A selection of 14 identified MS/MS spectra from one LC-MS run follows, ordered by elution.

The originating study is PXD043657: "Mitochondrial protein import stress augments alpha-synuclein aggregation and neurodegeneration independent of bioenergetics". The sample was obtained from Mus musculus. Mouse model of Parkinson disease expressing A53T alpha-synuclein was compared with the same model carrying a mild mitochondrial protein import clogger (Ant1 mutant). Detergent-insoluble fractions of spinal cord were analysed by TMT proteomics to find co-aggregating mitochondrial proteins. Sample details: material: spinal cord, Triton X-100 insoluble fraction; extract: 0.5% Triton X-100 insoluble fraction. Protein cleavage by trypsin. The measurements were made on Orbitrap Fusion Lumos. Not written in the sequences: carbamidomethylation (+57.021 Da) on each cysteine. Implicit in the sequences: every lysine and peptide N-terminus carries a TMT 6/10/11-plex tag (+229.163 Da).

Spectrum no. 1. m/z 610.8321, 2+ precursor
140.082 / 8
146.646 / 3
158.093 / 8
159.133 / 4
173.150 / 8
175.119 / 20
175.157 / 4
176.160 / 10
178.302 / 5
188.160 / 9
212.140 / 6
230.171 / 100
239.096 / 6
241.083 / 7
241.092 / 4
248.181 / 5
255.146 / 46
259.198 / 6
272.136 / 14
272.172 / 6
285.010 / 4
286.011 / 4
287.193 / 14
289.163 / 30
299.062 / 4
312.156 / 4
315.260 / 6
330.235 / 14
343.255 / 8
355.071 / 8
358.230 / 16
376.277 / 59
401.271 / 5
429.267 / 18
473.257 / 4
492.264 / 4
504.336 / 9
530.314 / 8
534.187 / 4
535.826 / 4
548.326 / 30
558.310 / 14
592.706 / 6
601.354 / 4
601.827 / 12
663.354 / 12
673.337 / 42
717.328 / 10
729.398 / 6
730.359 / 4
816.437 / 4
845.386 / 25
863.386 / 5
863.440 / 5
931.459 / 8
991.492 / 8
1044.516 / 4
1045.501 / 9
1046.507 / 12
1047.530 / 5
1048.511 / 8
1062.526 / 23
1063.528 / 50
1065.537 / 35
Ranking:
- GAAEDGDK	near certain, 99%
Modifications: only the fixed ones; Cleavages seen: 7 of 7
Peak annotations: 230.17 tag ion, 259.20 a1, 287.19 b1, 330.24 a2, 358.23 b2, 376.28 y1, 401.27 a3, 429.27 b3, 530.31 y3-H2O, 548.33 y3, 558.31 b4, 601.83 parent-H2O 2+, 663.35 y4, 673.34 b5, 730.36 b6, 845.39 b7, 863.44 y6
Probably co-isolated: LAEGESDNR (2+, m/z 610.31): 175.12 y1, 289.16 y2, 729.40 b5, 816.44 b6, 931.46 b7, 1045.50 b8

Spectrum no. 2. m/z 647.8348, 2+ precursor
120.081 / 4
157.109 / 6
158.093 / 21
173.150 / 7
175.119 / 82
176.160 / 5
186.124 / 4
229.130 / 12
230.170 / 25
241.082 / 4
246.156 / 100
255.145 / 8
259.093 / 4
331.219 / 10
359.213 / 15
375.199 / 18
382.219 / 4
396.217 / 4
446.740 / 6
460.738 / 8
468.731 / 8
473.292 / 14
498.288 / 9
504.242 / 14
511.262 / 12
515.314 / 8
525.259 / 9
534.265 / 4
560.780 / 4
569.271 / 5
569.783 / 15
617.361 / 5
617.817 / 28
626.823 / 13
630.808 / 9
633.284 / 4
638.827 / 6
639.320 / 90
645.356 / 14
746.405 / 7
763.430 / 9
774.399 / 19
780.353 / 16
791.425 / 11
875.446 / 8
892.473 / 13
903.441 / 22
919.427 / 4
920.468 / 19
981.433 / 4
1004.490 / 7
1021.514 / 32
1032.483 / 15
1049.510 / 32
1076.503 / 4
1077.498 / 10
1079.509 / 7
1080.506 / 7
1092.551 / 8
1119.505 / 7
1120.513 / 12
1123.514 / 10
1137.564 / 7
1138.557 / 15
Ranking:
- ERFEEEAR	near certain, 99%
Modifications: only the fixed ones; Cleavages seen: 7 of 7
Peak annotations: 120.08 Imm-F, 157.11 y1-H2O, 158.09 y1-NH3, 175.12 y1, 229.13 y2-NH3, 230.17 tag ion, 241.08 internal EE-H2O, 246.16 y2, 259.09 internal EE, 331.22 a1, 359.21 b1, 375.20 y3, 396.22 b4 2+, 460.74 b5 2+, 468.73 y7 2+, 498.29 b2-NH3, 504.24 y4, 515.31 b2, 525.26 b6 2+, 560.78 b7 2+, 633.28 y5, 638.83 parent-H2O 2+, 639.32 parent-NH3 2+, 645.36 b3-NH3, 763.43 a4, 774.40 b4-NH3, 780.35 y6, 791.43 b4, 892.47 a5, 903.44 b5-NH3, 919.43 y7-NH3, 920.47 b5, 1021.51 a6, 1032.48 b6-NH3, 1049.51 b6

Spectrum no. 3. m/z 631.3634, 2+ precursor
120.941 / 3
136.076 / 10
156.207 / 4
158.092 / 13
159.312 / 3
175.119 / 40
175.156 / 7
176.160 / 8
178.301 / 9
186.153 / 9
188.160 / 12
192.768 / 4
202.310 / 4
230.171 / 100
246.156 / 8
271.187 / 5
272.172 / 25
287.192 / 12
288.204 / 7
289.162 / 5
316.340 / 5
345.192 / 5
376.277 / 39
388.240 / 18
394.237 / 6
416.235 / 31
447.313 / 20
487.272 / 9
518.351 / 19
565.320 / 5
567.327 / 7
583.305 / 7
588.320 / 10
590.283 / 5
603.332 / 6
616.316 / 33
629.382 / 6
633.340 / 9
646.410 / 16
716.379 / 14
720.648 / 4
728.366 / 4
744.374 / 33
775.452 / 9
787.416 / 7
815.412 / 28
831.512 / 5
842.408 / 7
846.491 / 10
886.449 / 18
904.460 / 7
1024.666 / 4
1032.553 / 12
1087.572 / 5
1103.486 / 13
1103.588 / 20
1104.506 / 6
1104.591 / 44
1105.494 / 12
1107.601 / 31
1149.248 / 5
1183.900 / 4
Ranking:
- GEAEQAAK	near certain, 99%
Modifications: only the fixed ones; Cleavages seen: 7 of 7
Peak annotations: 230.17 tag ion, 287.19 b1, 376.28 y1, 388.24 a2, 416.24 b2, 447.31 y2, 487.27 b3, 518.35 y3, 588.32 a4, 616.32 b4, 629.38 y4-NH3, 646.41 y4, 716.38 a5, 744.37 b5, 775.45 y5, 787.42 a6, 815.41 b6, 846.49 y6, 886.45 b7

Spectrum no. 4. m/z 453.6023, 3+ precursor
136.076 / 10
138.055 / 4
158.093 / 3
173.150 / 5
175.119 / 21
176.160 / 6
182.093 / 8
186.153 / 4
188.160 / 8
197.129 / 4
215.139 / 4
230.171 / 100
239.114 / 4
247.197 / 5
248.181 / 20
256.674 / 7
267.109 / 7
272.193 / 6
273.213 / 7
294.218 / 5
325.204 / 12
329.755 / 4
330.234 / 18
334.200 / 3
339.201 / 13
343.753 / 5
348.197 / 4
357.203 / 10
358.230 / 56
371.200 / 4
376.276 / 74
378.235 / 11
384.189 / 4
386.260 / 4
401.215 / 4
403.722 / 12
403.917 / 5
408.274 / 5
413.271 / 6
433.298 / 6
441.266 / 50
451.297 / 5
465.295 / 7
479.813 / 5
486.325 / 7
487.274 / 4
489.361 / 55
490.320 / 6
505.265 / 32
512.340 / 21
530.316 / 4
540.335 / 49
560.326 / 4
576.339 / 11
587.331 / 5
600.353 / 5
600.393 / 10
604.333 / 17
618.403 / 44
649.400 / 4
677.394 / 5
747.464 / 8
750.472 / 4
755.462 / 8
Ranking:
- QM(ox)VHEIK	near certain, 99%
Modifications: oxidation on M2; Cleavages seen: 6 of 6
Peak annotations: 230.17 tag ion, 330.23 a1, 358.23 b1, 371.20 b4 2+, 376.28 y1, 378.24 y4 2+, 441.27 b2-CH4SO, 489.36 y2, 505.27 b2, 540.34 b3-CH4SO, 576.34 a3, 600.39 y3-H2O, 604.33 b3, 618.40 y3, 677.39 b4-CH4SO, 755.46 y4

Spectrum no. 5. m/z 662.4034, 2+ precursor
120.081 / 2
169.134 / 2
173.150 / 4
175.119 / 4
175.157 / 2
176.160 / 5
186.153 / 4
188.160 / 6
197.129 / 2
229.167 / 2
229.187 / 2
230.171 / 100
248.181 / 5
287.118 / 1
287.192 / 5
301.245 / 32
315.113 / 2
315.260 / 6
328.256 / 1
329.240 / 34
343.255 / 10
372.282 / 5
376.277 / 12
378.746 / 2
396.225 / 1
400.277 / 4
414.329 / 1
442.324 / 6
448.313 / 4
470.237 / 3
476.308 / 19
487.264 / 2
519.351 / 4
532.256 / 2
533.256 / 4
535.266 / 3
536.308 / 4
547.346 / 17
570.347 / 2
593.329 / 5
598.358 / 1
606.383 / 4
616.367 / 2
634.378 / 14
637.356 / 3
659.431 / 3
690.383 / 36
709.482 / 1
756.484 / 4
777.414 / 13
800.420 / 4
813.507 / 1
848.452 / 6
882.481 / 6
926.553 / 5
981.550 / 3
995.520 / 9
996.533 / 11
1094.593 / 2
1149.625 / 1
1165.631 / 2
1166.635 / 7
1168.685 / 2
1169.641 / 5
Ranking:
- IVPIGQPSQR	very likely, 90%
Modifications: only the fixed ones; Cleavages seen: 5 of 9
Peak annotations: 175.12 y1, 230.17 tag ion, 315.26 a1, 343.26 b1, 414.33 a2, 442.32 b2, 470.24 y4-NH3, 487.26 y4, 709.48 b5, 882.48 y8, 981.55 y9

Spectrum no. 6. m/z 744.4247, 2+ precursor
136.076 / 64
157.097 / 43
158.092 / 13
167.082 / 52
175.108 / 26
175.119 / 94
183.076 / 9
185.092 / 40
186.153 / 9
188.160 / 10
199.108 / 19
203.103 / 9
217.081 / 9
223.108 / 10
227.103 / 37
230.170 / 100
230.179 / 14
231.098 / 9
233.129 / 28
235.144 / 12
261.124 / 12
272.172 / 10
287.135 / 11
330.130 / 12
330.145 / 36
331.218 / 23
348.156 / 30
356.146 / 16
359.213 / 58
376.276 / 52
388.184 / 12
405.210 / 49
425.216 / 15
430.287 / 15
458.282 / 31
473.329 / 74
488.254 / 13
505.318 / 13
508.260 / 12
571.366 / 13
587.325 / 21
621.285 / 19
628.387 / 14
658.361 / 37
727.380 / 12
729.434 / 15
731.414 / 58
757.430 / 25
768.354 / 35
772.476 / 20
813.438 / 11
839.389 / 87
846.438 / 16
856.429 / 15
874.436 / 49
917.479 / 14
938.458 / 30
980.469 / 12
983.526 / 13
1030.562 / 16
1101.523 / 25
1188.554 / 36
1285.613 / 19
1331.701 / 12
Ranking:
- EVIGEPEEK	near certain, 99%
Modifications: only the fixed ones; Cleavages seen: 7 of 8
Peak annotations: 230.17 tag ion, 331.22 a1, 359.21 b1, 376.28 y1, 430.29 a2, 458.28 b2, 505.32 y2, 571.37 b3, 628.39 b4, 729.43 a5, 731.41 y4, 757.43 b5, 917.48 y6, 983.53 b7, 1030.56 y7

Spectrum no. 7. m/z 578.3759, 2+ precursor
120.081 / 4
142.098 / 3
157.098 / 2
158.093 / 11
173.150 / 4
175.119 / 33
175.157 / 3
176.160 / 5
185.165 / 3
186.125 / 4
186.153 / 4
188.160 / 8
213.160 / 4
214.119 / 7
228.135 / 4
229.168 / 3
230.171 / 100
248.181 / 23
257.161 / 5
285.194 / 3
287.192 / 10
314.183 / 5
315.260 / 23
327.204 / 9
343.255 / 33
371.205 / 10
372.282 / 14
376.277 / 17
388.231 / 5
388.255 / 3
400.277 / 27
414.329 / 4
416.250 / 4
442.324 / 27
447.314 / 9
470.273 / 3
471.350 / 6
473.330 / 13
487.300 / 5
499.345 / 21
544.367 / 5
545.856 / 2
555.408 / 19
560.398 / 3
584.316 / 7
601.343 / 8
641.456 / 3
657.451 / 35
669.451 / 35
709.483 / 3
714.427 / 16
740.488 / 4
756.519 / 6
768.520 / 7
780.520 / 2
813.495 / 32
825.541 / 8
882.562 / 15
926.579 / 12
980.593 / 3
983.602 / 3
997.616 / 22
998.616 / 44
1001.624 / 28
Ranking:
- IVINVGGVR	near certain, 99%
Modifications: only the fixed ones; Cleavages seen: 8 of 8
Peak annotations: 158.09 y1-NH3, 175.12 y1, 214.12 internal VGG, 230.17 tag ion, 257.16 y2-NH3, 314.18 y3-NH3, 315.26 a1, 327.20 internal VIN, 343.26 b1, 371.21 y4-NH3, 388.23 y4, 414.33 a2, 442.32 b2, 470.27 y5-NH3, 487.30 y5, 555.41 b3, 584.32 y6-NH3, 601.34 y6, 641.46 a4, 669.45 b4, 714.43 y7, 768.52 b5, 813.50 y8, 825.54 b6, 882.56 b7

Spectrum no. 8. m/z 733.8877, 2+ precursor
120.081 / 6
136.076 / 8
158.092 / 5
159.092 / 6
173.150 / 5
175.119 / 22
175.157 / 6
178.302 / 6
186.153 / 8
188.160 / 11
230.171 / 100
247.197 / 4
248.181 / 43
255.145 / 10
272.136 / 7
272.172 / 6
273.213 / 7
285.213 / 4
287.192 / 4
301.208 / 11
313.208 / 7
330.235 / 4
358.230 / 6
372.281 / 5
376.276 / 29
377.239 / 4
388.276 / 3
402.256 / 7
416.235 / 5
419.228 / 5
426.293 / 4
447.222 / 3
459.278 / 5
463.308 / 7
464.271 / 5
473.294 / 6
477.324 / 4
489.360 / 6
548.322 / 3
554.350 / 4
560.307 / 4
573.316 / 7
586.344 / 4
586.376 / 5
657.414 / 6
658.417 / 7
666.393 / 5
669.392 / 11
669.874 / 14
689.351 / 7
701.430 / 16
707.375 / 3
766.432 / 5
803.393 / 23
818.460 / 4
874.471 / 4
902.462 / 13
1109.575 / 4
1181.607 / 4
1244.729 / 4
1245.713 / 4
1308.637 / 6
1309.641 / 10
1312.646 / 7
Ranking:
- GCIENVIYNR	near certain, 99%
Modifications: only the fixed ones; Cleavages seen: 7 of 9
Peak annotations: 136.08 Imm-Y, 158.09 y1-NH3, 175.12 y1, 230.17 tag ion, 272.14 y2-NH3, 287.19 b1, 419.23 a2, 447.22 b2, 560.31 b3, 689.35 b4, 803.39 b5, 874.47 a6, 902.46 b6
Probably co-isolated: ATALAIM(ox)GDK (2+, m/z 732.93): 376.28 y1, 402.26 b2, 473.29 b3, 548.32 y3, 586.38 b4, 657.41 b5

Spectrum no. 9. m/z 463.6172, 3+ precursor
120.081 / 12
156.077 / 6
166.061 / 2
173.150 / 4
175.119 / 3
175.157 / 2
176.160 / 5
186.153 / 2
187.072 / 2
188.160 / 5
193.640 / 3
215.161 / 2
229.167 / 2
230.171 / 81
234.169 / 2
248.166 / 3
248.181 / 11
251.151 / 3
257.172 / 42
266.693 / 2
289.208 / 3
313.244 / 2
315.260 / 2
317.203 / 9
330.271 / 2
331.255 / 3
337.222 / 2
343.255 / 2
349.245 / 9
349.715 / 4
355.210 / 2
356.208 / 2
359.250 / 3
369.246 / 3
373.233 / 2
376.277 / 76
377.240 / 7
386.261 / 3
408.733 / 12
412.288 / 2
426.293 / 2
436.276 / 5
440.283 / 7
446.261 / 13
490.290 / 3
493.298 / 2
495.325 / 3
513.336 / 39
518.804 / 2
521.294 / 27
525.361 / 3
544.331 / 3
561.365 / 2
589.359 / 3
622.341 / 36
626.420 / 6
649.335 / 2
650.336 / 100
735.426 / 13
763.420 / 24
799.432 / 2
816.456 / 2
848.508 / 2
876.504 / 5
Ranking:
- SFGELLHK	very likely, 90%
Modifications: only the fixed ones; Cleavages seen: 6 of 7
Peak annotations: 120.08 Imm-F, 187.07 internal GE, 230.17 tag ion, 251.15 internal LH, 257.17 y2 2+, 289.21 a1, 317.20 b1, 359.25 y1-NH3, 376.28 y1, 436.28 a2, 446.26 b2-H2O, 493.30 a3, 495.33 y2-H2O, 513.34 y2, 521.29 b3, 622.34 a4, 626.42 y3, 650.34 b4, 735.43 a5, 763.42 b5, 848.51 a6, 876.50 b6

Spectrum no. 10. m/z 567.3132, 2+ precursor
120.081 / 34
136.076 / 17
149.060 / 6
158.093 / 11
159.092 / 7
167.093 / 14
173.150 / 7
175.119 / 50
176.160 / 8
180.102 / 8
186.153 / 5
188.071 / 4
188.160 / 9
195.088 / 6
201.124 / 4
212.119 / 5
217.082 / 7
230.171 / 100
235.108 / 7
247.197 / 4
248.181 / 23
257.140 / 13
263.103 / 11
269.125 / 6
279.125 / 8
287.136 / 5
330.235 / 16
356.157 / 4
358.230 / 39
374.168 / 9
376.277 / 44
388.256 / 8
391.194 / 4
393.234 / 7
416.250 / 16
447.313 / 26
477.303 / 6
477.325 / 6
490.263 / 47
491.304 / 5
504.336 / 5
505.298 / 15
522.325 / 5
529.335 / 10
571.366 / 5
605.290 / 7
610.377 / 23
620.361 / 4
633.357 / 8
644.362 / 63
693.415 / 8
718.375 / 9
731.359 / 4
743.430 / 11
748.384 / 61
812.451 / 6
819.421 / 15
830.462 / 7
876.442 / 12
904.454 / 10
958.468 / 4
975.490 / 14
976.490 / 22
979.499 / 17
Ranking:
- WLDVSER	near certain, 99%
Modifications: only the fixed ones; Cleavages seen: 6 of 6
Peak annotations: 158.09 y1-NH3, 159.09 Imm-W, 175.12 y1, 230.17 tag ion, 287.14 y2-NH3, 374.17 y3-NH3, 388.26 a1, 391.19 y3, 416.25 b1, 490.26 y4, 529.34 b2, 605.29 y5, 644.36 b3, 718.38 y6, 743.43 b4, 812.45 b5-H2O, 830.46 b5

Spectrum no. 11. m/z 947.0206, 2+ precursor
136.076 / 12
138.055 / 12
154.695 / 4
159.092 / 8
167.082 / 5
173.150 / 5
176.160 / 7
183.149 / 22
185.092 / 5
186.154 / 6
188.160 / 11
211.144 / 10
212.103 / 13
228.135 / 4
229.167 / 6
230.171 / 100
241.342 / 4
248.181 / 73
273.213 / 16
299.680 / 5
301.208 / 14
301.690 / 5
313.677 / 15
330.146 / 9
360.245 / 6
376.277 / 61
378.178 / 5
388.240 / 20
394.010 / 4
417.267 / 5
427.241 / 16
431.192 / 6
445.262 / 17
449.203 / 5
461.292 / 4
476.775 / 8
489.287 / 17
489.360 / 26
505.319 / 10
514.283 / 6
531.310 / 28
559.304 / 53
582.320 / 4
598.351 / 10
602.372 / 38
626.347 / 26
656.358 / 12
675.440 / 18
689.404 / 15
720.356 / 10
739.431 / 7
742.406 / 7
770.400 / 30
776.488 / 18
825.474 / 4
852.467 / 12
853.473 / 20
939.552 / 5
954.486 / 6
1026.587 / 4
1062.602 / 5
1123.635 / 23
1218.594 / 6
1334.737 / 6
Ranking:
- ASGNPNPSYTWLK	near certain, 99%
Modifications: only the fixed ones; Cleavages seen: 12 of 12
Peak annotations: 136.08 Imm-Y, 159.09 Imm-W, 230.17 tag ion, 273.21 a1, 301.21 b1, 360.25 a2, 376.28 y1, 388.24 b2, 417.27 a3, 445.26 b3, 449.20 internal PSYT, 489.36 y2, 531.31 a4, 559.30 b4, 656.36 b5, 675.44 y3, 742.41 a6, 770.40 b6, 776.49 y4, 939.55 y5, 954.49 b8, 1026.59 y6, 1123.64 y7, 1218.59 b10, 1334.74 y9

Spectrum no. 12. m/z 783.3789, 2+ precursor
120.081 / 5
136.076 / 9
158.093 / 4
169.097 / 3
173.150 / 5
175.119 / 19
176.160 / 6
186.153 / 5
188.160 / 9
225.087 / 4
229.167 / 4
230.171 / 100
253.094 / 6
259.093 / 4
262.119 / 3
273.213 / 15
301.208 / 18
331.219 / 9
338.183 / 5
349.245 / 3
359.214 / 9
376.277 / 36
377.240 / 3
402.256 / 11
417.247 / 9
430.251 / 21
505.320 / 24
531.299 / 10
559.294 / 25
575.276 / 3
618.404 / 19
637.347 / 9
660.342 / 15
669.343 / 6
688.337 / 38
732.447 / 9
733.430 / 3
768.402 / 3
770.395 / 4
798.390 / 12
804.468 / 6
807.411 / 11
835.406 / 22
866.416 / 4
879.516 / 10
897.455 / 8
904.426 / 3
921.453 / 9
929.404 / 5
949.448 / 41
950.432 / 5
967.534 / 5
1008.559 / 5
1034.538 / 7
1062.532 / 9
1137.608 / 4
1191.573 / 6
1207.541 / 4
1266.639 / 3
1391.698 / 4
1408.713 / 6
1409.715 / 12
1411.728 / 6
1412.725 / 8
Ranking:
- EPEDNDYLWR	very likely, 90%
Modifications: only the fixed ones; Cleavages seen: 4 of 9
Peak annotations: 136.08 Imm-Y, 158.09 y1-NH3, 175.12 y1, 230.17 tag ion, 331.22 a1, 359.21 b1, 637.35 y4, 866.42 y6, 929.40 b6, 1207.54 y9
Probably co-isolated: AEEEFNIEK (2+, m/z 783.93): 376.28 y1, 430.25 b2, 505.32 y2, 559.29 b3, 618.40 y3, 688.34 b4, 732.45 y4, 835.41 b5, 879.52 y5, 949.45 b6, 1008.56 y6, 1062.53 b7, 1137.61 y7, 1191.57 b8, 1266.64 y8

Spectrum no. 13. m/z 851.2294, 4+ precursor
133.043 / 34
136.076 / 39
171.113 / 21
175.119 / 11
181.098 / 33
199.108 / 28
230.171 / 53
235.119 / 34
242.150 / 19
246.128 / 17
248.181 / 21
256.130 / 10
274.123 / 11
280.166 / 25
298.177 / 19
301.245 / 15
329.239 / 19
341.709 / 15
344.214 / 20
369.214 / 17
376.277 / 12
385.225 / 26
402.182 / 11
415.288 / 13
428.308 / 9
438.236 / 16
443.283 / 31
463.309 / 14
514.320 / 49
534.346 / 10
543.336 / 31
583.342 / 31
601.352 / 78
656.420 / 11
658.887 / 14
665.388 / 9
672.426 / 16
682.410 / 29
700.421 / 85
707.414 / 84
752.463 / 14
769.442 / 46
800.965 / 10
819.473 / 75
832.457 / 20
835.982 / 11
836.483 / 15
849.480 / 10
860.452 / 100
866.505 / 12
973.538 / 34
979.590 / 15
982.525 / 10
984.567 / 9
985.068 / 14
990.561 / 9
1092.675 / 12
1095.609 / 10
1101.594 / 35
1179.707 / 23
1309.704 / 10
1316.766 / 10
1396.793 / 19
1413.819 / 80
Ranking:
- NVASVCLQIGYPTVASVPHSIINGYKR	near certain, 99%
Modifications: only the fixed ones; Cleavages seen: 18 of 26
Peak annotations: 133.04 Imm-C(cam), 136.08 Imm-Y, 171.11 internal VA, 175.12 y1, 181.10 internal PT-H2O, 199.11 internal PT, 230.17 tag ion, 235.12 internal PH, 242.15 internal LQ, 246.13 internal CL-CO, 274.12 internal CL, 280.17 internal PTV-H2O, 298.18 internal PTV, 344.21 b1, 369.21 internal PTVA, 402.18 internal CLQ, 415.29 a2, 443.28 b2, 514.32 b3, 583.34 b4-H2O, 601.35 b4, 658.89 y9 2+, 672.43 a5, 682.41 b5-H2O, 700.42 b5, 707.41 y10 2+, 752.46 y4, 832.46 a6, 835.98 y13 2+, 836.48 y13 2+ M+1, 849.48 y5-NH3, 860.45 b6, 866.51 y5, 973.54 b7, 979.59 y6, 984.57 y16 2+, 985.07 y16 2+ M+1, 1092.68 y7, 1101.59 b8, 1179.71 y8, 1316.77 y9, 1396.79 y10-NH3, 1413.82 y10

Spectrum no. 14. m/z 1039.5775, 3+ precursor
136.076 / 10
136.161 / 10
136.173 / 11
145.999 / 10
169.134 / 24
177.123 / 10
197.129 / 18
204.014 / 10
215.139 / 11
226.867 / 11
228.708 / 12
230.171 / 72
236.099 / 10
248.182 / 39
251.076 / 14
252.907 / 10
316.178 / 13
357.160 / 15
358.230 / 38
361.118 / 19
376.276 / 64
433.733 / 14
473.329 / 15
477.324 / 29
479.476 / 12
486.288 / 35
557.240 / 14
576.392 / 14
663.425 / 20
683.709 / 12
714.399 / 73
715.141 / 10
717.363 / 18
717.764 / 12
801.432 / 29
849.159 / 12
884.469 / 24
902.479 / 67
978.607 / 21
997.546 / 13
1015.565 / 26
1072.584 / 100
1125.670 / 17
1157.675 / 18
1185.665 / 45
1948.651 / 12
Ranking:
- QQLDSTIGIHPVCAEIFTTLSVTK	near certain, 99%
Modifications: only the fixed ones; Cleavages seen: 14 of 23
Peak annotations: 169.13 internal PV-CO, 197.13 internal PV, 215.14 internal TI, 230.17 tag ion, 357.16 internal PVC, 358.23 b1, 361.12 internal CAE, 376.28 y1, 477.32 y2, 486.29 b2, 557.24 internal PVCAE, 576.39 y3, 663.43 y4, 714.40 b4, 801.43 b5, 884.47 b6-H2O, 902.48 b6, 978.61 y7, 997.55 b7-H2O, 1015.57 b7, 1072.58 b8, 1125.67 y8, 1157.68 a9, 1185.67 b9